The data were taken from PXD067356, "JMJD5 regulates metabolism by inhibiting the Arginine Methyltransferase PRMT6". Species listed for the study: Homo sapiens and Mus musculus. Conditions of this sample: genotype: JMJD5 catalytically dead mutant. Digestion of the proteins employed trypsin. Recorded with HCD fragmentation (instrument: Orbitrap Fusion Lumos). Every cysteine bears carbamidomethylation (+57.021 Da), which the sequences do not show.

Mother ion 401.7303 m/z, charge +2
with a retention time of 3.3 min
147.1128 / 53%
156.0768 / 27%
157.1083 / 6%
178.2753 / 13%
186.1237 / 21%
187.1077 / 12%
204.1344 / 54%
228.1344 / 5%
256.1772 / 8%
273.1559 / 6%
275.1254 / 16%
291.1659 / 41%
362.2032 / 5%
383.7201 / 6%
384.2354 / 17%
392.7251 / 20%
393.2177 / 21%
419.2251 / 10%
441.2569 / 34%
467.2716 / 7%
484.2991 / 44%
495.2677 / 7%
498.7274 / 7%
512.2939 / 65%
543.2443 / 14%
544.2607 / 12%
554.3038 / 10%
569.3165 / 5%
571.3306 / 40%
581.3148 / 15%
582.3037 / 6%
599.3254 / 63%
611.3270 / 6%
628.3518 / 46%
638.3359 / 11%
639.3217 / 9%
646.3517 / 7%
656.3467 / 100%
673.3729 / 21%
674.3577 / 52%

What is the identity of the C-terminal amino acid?
That is lysine (K).

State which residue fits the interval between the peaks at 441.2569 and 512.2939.
The gap is 71.0370, which matches alanine (A), residue mass 71.0371.

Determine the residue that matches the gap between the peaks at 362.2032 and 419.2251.
The peaks are 57.0219 apart, matching glycine (G) with residue mass 57.0215.

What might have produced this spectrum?
- RVQGASGK (confident)

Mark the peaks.
y1 = 147.1128; y2 = 204.1344; y3 = 291.1659; y4 = 362.2032; y5 = 419.2251; y7 = 646.3517; b2 = 256.1772; b3 = 384.2354; b4 = 441.2569; b5 = 512.2939; b6 = 599.3254; b7 = 656.3467; y2-H2O = 186.1237; y2-NH3 = 187.1077; y3-H2O = 273.1559; b5-NH3 = 495.2677; b6-H2O = 581.3148; b6-NH3 = 582.3037; b7-H2O = 638.3359; b7-NH3 = 639.3217; a5 = 484.2991; a6 = 571.3306; a7 = 628.3518; prec-H2O 2+ = 392.7251; prec-NH3 2+ = 393.2177; VQ internal = 228.1344

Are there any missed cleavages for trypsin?
The peptide has 1, after R1.